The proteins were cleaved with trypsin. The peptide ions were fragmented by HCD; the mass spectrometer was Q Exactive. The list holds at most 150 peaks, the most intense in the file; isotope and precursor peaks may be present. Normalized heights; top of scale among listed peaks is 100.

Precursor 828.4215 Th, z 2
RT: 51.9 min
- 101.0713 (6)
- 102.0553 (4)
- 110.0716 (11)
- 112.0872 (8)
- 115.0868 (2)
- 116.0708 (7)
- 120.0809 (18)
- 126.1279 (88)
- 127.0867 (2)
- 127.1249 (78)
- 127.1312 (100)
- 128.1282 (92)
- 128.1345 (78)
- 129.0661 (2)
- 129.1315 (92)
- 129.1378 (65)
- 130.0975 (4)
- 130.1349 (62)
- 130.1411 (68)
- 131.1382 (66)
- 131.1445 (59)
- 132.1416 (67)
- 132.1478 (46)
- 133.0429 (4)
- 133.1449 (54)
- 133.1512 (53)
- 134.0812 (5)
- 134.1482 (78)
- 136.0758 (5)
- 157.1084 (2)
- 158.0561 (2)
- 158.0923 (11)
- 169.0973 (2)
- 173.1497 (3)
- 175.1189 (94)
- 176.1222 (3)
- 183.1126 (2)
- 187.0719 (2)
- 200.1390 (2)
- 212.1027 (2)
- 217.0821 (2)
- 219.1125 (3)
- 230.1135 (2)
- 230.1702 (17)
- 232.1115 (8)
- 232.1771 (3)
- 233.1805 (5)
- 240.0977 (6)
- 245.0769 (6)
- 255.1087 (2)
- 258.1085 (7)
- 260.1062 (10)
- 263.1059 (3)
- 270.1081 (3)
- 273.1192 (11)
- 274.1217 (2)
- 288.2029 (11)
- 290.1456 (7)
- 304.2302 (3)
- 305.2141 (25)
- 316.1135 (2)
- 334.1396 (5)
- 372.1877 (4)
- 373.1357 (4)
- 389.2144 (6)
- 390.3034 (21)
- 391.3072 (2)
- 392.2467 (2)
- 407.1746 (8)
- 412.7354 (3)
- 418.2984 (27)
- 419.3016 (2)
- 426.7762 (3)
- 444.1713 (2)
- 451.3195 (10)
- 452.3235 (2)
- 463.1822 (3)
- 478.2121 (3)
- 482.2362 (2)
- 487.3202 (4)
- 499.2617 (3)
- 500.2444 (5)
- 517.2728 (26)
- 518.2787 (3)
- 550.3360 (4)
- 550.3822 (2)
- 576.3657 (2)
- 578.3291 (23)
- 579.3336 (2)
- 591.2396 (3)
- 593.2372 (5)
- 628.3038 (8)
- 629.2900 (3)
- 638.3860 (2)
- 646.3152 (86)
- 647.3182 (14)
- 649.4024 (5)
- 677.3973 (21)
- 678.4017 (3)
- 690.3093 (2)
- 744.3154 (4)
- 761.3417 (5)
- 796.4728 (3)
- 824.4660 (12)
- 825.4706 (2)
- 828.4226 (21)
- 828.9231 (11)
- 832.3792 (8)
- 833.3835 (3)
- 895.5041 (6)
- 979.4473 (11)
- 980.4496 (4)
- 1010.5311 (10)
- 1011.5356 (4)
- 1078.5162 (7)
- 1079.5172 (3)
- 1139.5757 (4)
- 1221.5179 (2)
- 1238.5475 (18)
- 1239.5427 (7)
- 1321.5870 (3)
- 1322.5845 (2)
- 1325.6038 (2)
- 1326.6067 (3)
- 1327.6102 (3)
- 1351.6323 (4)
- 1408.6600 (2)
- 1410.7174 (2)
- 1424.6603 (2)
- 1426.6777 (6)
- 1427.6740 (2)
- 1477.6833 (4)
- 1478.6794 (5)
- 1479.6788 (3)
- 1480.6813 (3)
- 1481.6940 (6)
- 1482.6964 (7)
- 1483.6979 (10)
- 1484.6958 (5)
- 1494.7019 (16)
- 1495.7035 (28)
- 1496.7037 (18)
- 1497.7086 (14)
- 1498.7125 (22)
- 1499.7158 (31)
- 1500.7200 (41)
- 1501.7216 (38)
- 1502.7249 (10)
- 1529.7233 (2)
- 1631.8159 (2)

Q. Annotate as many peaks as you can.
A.
175.12  y1
290.15  y2
389.21  y3
517.27  y4
646.32  y5
761.34  y6
832.38  y7
979.45  y8
1078.52  y9
1238.55  y10
418.30  b1
578.33  b2
677.40  b3
824.47  b4
895.50  b5
1010.53  b6
1139.58  b7
157.11  y1-H2O
158.09  y1-NH3
273.12  y2-NH3
372.19  y3-NH3
499.26  y4-H2O
500.24  y4-NH3
628.30  y5-H2O
629.29  y5-NH3
744.32  y6-NH3
1221.52  y10-NH3
390.30  a1
550.34  a2
649.40  a3
796.47  a4
828.42  parent 2+
187.07  AD internal
217.08  DE-CO internal
219.11  FA internal
230.11  EQ-CO internal
232.11  C[Carbamidomethyl]V-CO internal
240.10  EQ-H2O internal
245.08  DE internal
258.11  EQ internal
260.11  C[Carbamidomethyl]V internal
316.11  ADE internal
334.14  FAD internal
373.14  DEQ internal
407.17  C[Carbamidomethyl]VF internal
444.17  ADEQ internal
463.18  FADE internal
478.21  C[Carbamidomethyl]VFA internal
101.07  immonium Q
102.06  immonium E
112.09  immonium R-NH3
120.08  immonium F
133.04  immonium C(cam)
305.21  cleaved tag
126.13  reporter ion
127.12  reporter ion
127.13  reporter ion
128.13  reporter ion
128.13  reporter ion
129.13  reporter ion
129.14  reporter ion
130.13  reporter ion
130.14  reporter ion
131.14  reporter ion
131.14  reporter ion
132.14  reporter ion
132.15  reporter ion
133.14  reporter ion
133.15  reporter ion
134.15  reporter ion
176.12  y1 isotope
274.12  y2-NH3 isotope
391.31  a1 isotope
419.30  b1 isotope
518.28  y4 isotope
579.33  b2 isotope
647.32  y5 isotope
678.40  b3 isotope
825.47  b4 isotope
828.92  parent 2+ isotope
833.38  y7 isotope
980.45  y8 isotope
1011.54  b6 isotope
1079.52  y9 isotope
1239.54  y10 isotope

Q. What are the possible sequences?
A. [TMTpro]-IC[Carbamidomethyl]VFADEQVDR
Conf.: high